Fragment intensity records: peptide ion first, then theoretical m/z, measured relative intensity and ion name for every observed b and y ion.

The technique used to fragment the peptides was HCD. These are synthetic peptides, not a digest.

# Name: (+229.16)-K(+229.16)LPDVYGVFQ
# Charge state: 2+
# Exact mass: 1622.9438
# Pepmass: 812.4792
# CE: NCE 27
| ProductMz | INTENSITY % | assignment |
| ---: | ---: | ---: |
| 665.910 | 100 | b(8)(2+) |
| 739.445 | 72 | b(9)(2+) |
| 294.145 | 35 | y(2) |
| 616.376 | 35 | b(7)(2+) |
| 587.865 | 16 | b(6)(2+) |
| 1330.813 | 16 | b(8) |
| 147.076 | 10 | y(1) |
| 700.512 | 7 | b(2) |
| 506.334 | 6 | b(5)(2+) |
| 912.592 | 5 | b(4) |
| 1174.724 | 4 | b(6) |
| 1231.745 | 4 | b(7) |
| 450.235 | 3 | y(4) |
| 613.298 | 3 | y(5) |
| 1477.882 | 3 | b(9) |

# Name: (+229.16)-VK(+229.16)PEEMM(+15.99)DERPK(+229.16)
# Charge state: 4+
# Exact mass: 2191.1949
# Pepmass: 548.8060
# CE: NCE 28
| ProductMz | INTENSITY % | assignment |
| ---: | ---: | ---: |
| 379.740 | 100 | y(4)(2+) |
| 717.872 | 35 | b(8)(2+) |
| 343.752 | 6 | b(2)(2+) |
| 473.328 | 6 | y(2) |
| 315.218 | 4 | y(3)(2+) |
| 521.321 | 4 | b(5)(2+) |
| 573.965 | 3 | b(10)(3+) |
| 456.800 | 2 | b(4)(2+) |
| 586.841 | 2 | b(6)(2+) |
| 621.995 | 2 | y(11)(3+) |
| 753.860 | 2 | y(10)(2+) |
| 237.168 | 1 | y(2)(2+) |
| 329.239 | 1 | b(1) |
| 376.276 | 1 | y(1) |
| 576.291 | 1 | y(7)(2+) |
| 660.359 | 1 | b(7)(2+) |

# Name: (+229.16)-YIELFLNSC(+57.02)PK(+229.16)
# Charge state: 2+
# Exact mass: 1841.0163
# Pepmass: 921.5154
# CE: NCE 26
| ProductMz | INTENSITY % | assignment |
| ---: | ---: | ---: |
| 473.328 | 100 | y(2) |
| 635.360 | 58 | b(3) |
| 895.513 | 57 | b(5) |
| 834.434 | 56 | y(5) |
| 748.444 | 52 | b(4) |
| 947.518 | 47 | y(6) |
| 1094.587 | 46 | y(7) |
| 1008.597 | 45 | b(6) |
| 393.234 | 44 | b(1) |
| 506.318 | 39 | b(2) |
| 720.391 | 33 | y(4) |
| 1336.713 | 32 | y(9) |
| 1207.671 | 31 | y(8) |
| 1369.702 | 29 | b(9) |
| 633.359 | 23 | y(3) |
| 1122.640 | 23 | b(7) |
| 1449.797 | 23 | y(10) |
| 1209.672 | 15 | b(8) |
| 376.276 | 10 | y(1) |

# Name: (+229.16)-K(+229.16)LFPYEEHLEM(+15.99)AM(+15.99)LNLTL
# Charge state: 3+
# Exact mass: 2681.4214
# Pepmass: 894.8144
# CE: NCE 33
| ProductMz | INTENSITY % | assignment |
| ---: | ---: | ---: |
| 751.924 | 100 | b(8)(2+) |
| 872.987 | 80 | b(10)(2+) |
| 683.395 | 74 | b(7)(2+) |
| 424.294 | 70 | b(3)(2+) |
| 233.150 | 51 | y(2) |
| 808.466 | 48 | b(9)(2+) |
| 946.505 | 36 | b(11)(2+) |
| 982.024 | 28 | b(12)(2+) |
| 1055.541 | 26 | b(13)(2+) |
| 618.873 | 23 | b(6)(2+) |
| 847.581 | 23 | b(3) |
| 350.760 | 18 | b(2)(2+) |
| 720.396 | 18 | y(6) |
| 1169.105 | 16 | b(15)(2+) |
| 587.428 | 15 | b(1) |
| 1365.782 | 13 | b(7) |
| 132.102 | 8 | y(1) |
| 700.512 | 8 | b(2) |
| 1112.083 | 8 | b(14)(2+) |
| 294.218 | 5 | b(1)(2+) |
| 1236.739 | 5 | b(6) |
| 346.234 | 3 | y(3) |
| 472.820 | 3 | b(4)(2+) |
| 554.352 | 3 | b(5)(2+) |
| 1225.647 | 3 | b(16)(2+) |
| 1502.841 | 3 | b(8) |

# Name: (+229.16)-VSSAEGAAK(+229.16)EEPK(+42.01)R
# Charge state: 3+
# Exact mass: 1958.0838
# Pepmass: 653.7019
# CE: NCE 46
| ProductMz | INTENSITY % | assignment |
| ---: | ---: | ---: |
| 442.277 | 100 | y(3) |
| 175.119 | 96 | y(1) |
| 329.239 | 54 | b(1) |
| 503.303 | 28 | b(3) |
| 416.271 | 26 | b(2) |
| 574.340 | 26 | b(4) |
| 760.404 | 24 | b(6) |
| 571.320 | 23 | y(4) |
| 902.478 | 20 | b(8) |
| 703.382 | 16 | b(5) |
| 831.441 | 13 | b(7) |
| 630.372 | 9 | b(9)(2+) |
| 700.362 | 8 | y(5) |
| 759.414 | 8 | b(11)(2+) |
| 628.862 | 7 | y(9)(2+) |
| 694.893 | 7 | b(10)(2+) |
| 345.224 | 5 | y(2) |
| 815.934 | 4 | y(13)(2+) |
| 564.832 | 3 | y(7)(2+) |
| 600.351 | 3 | y(8)(2+) |
| 1630.860 | 3 | y(13) |
| 728.901 | 2 | y(11)(2+) |
| 807.941 | 2 | b(12)(2+) |
| 892.993 | 2 | b(13)(2+) |
| 1128.657 | 2 | y(7) |
| 1256.716 | 2 | y(9) |

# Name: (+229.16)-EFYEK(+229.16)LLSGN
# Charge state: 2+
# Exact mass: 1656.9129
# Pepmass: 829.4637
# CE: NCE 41
| ProductMz | INTENSITY % | assignment |
| ---: | ---: | ---: |
| 578.326 | 100 | b(5)(2+) |
| 359.213 | 97 | b(1) |
| 798.387 | 89 | b(4) |
| 506.281 | 73 | b(2) |
| 634.868 | 61 | b(6)(2+) |
| 669.345 | 52 | b(3) |
| 691.410 | 26 | b(7)(2+) |
| 860.540 | 15 | y(6) |
| 763.437 | 13 | b(9)(2+) |
| 650.361 | 10 | y(9)(2+) |
| 734.926 | 10 | b(8)(2+) |
| 989.583 | 9 | y(7) |
| 1152.646 | 9 | y(8) |
| 133.061 | 7 | y(1) |
| 1155.645 | 6 | b(5) |
| 1299.715 | 6 | y(9) |
| 277.114 | 4 | y(3) |
| 190.082 | 3 | y(2) |

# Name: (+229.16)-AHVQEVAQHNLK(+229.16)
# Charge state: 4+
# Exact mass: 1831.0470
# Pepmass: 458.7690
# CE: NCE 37
| ProductMz | INTENSITY % | assignment |
| ---: | ---: | ---: |
| 438.266 | 100 | b(2) |
| 397.722 | 53 | b(5)(2+) |
| 376.276 | 52 | y(1) |
| 603.403 | 46 | y(3) |
| 489.360 | 40 | y(2) |
| 301.207 | 35 | b(1) |
| 333.200 | 29 | b(4)(2+) |
| 537.335 | 26 | b(3) |
| 447.256 | 23 | b(6)(2+) |
| 219.637 | 21 | b(2)(2+) |
| 370.734 | 14 | y(4)(2+) |
| 482.774 | 11 | b(7)(2+) |
| 740.462 | 11 | y(4) |
| 302.205 | 6 | y(3)(2+) |
| 794.436 | 6 | b(5) |
| 470.282 | 5 | y(6)(2+) |
| 665.393 | 5 | b(4) |
| 964.541 | 4 | b(7) |
| 269.171 | 3 | b(3)(2+) |
| 546.804 | 3 | b(8)(2+) |
| 584.338 | 3 | y(8)(2+) |
| 893.504 | 3 | b(6) |
| 519.817 | 2 | y(7)(2+) |
| 939.557 | 2 | y(6) |
| 434.764 | 1 | y(5)(2+) |
| 766.431 | 1 | y(11)(2+) |
| 868.520 | 1 | y(5) |
| 1092.600 | 1 | b(8) |

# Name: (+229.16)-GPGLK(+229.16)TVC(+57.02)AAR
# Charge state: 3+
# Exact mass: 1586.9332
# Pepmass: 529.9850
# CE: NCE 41
| ProductMz | INTENSITY % | assignment |
| ---: | ---: | ---: |
| 175.119 | 100 | y(1) |
| 506.831 | 55 | b(6)(2+) |
| 456.308 | 52 | b(5)(2+) |
| 636.381 | 50 | b(8)(2+) |
| 651.382 | 47 | y(10)(2+) |
| 556.366 | 44 | b(7)(2+) |
| 287.192 | 42 | b(1) |
| 441.266 | 34 | b(3) |
| 677.340 | 30 | y(6) |
| 671.899 | 28 | b(9)(2+) |
| 554.350 | 21 | b(4) |
| 576.292 | 19 | y(5) |
| 477.224 | 15 | y(4) |
| 317.193 | 11 | y(3) |
| 246.156 | 7 | y(2) |
| 517.803 | 7 | y(7)(2+) |
| 574.345 | 5 | y(8)(2+) |
| 602.855 | 5 | y(9)(2+) |
| 1034.598 | 4 | y(7) |
| 384.244 | 3 | b(2) |

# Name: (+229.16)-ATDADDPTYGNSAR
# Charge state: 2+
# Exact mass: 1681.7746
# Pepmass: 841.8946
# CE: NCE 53
| ProductMz | INTENSITY % | assignment |
| ---: | ---: | ---: |
| 175.119 | 100 | y(1) |
| 517.282 | 85 | b(3) |
| 301.207 | 65 | b(1) |
| 818.373 | 40 | b(6) |
| 703.346 | 26 | b(5) |
| 865.416 | 25 | y(8) |
| 246.156 | 24 | y(2) |
| 402.255 | 20 | b(2) |
| 588.319 | 14 | b(4) |
| 333.188 | 12 | y(3) |
| 504.252 | 8 | y(5) |
| 447.231 | 5 | y(4) |
| 667.316 | 5 | y(6) |
| 548.239 | 1 | y(10)(2+) |
| 768.363 | 1 | y(7) |

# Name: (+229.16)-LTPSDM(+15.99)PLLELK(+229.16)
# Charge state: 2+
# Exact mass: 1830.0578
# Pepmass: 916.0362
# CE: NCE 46
| ProductMz | INTENSITY % | assignment |
| ---: | ---: | ---: |
| 343.254 | 100 | b(1) |
| 444.302 | 57 | b(2) |
| 743.414 | 53 | b(5) |
| 376.276 | 49 | y(1) |
| 489.360 | 40 | y(2) |
| 618.402 | 20 | y(3) |
| 731.486 | 14 | y(4) |
| 941.623 | 11 | y(6) |
| 628.387 | 7 | b(4) |
| 844.570 | 3 | y(5) |
| 890.449 | 3 | b(6) |
| 541.355 | 1 | b(3) |

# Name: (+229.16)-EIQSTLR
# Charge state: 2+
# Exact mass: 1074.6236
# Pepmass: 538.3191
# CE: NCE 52
| ProductMz | INTENSITY % | assignment |
| ---: | ---: | ---: |
| 359.213 | 100 | b(1) |
| 175.119 | 85 | y(1) |
| 472.297 | 48 | b(2) |
| 600.355 | 35 | b(3) |
| 687.387 | 14 | b(4) |
| 288.203 | 10 | y(2) |
| 717.425 | 8 | y(6) |
| 389.251 | 4 | y(3) |
| 476.283 | 4 | y(4) |
| 604.341 | 4 | y(5) |